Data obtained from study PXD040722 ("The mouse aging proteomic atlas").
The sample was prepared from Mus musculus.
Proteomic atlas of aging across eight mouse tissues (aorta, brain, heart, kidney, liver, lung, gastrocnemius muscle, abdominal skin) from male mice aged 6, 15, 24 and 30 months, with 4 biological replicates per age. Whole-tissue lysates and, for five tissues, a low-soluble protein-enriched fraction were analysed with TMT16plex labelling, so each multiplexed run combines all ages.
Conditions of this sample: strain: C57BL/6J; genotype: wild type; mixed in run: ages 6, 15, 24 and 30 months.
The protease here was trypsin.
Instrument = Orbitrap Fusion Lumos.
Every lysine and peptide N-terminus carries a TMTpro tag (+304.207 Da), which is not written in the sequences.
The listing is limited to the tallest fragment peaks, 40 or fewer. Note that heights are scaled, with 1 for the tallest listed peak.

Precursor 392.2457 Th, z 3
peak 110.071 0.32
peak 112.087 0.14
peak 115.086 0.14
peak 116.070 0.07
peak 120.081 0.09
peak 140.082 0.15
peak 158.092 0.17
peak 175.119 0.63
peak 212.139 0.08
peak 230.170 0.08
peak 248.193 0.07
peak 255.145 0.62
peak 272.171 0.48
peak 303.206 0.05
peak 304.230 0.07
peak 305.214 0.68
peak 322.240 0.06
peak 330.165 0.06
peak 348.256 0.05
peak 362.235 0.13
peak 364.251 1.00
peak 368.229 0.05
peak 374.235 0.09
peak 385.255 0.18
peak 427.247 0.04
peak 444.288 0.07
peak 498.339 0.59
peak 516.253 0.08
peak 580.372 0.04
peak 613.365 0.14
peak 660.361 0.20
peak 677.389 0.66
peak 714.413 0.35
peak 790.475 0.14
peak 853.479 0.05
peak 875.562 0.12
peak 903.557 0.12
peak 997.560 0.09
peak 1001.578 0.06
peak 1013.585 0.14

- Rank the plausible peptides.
  RTDLLPR (0.99)

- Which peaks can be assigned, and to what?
  - imm(R-NH3), 112.087
- y1-NH3+, 158.092
- y1+, 175.119
- y2-NH3+, 255.145
- y2+, 272.171
- intact tag, 305.214
- int TDL, 330.165
- y3-NH3+, 368.229
- y3+, 385.255
- y4+, 498.339
- y5+, 613.365
- b3-NH3+, 660.361
- b3+, 677.389
- y6+, 714.413
- b4+, 790.475
- a5+, 875.562
- b5+, 903.557

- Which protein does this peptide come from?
  Disintegrin and metalloproteinase domain-containing protein 15 (Adam15, O88839), residues 290 to 296.

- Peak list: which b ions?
  b3, b4 and b5.

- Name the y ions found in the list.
  y1, y2, y3, y4, y5 and y6.

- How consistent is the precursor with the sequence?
  A theoretical m/z of 392.2458 puts the error at -0.1 ppm.